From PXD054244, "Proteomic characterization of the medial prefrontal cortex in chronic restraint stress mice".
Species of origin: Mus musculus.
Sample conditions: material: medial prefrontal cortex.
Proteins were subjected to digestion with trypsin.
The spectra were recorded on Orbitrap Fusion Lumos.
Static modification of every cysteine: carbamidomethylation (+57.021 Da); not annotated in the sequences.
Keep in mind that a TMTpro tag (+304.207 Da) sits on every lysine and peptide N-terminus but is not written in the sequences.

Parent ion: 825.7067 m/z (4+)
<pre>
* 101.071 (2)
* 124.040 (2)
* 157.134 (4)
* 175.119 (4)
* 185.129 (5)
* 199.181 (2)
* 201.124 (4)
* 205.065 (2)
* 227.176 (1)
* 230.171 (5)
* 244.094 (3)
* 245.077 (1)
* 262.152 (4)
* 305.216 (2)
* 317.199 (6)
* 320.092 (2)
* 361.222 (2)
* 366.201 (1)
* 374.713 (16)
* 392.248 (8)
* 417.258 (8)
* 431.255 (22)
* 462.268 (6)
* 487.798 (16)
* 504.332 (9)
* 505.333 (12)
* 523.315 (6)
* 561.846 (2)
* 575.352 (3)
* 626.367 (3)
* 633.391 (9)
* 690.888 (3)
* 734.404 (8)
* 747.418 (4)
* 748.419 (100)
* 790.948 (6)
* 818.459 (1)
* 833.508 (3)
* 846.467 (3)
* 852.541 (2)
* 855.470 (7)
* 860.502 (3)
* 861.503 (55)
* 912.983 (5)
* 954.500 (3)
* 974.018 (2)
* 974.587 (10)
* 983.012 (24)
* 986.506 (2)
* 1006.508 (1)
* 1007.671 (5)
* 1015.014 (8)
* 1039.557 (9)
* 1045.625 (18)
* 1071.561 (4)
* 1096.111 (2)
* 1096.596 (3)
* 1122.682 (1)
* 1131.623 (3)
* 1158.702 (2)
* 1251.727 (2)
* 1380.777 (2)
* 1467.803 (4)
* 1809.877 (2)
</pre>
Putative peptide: SLQDIIAILGM(+15.99)DELSEEDKLTVSR - confident, 99%
Modified residues: oxidation on M11 | Monoisotopic mass: 3298.7827 Da | Mass error: +4.5 ppm | Share of listed intensity explained: 77% | Bond coverage: 23 of 23 | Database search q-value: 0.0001 | Protein match: ATP synthase F(1) complex catalytic subunit beta, mitochondrial (Atp5f1b, P56480) | Location: 433-456 | Taxon: Mus musculus
Assignments: 175.119 [y1 +R] | 262.152 [y2 +S] | 361.222 [y3 +V] | 462.268 [y4 +T] | 575.352 [y5 +L] | 504.332 [y6^2+ +K] | 1122.682 [y7 +D] | 561.846 [y7^2+] | 1251.727 [y8 +E] | 626.367 [y8^2+] | 1380.777 [y9 +E] | 690.888 [y9^2+] | 1467.803 [y10 +S] | 734.404 [y10^2+] | 790.948 [y11^2+ +L] | 855.470 [y12^2+ +E] | 912.983 [y13^2+ +D] | 986.506 [y14^2+ +M(+15.99)] | 1015.014 [y15^2+ +G] | 1071.561 [y16^2+ +L] | 392.248 [b1 +S] | 505.333 [b2 +L] | 633.391 [b3 +Q] | 748.419 [b4 +D] | 861.503 [b5 +I] | 974.587 [b6 +I] | 1045.625 [b7 +A] | 1158.702 [b8 +I] | 846.467 [y12-H2O^2+] | 954.500 [y14-CH4SO^2+] | 983.012 [y15-CH4SO^2+] | 1006.508 [y15-NH3^2+] | 1039.557 [y16-CH4SO^2+] | 833.508 [a5] | 157.134 [internal IA-CO] | 185.129 [internal IA] | 199.181 [internal II-CO] | 201.124 [internal LS] | 205.065 [internal GM(+15.99)] | 227.176 [internal II] | 244.094 [internal QD] | 245.077 [internal DE] | 320.092 [internal GM(+15.99)D] | 101.071 [immonium Q] | 305.216 [whole tag]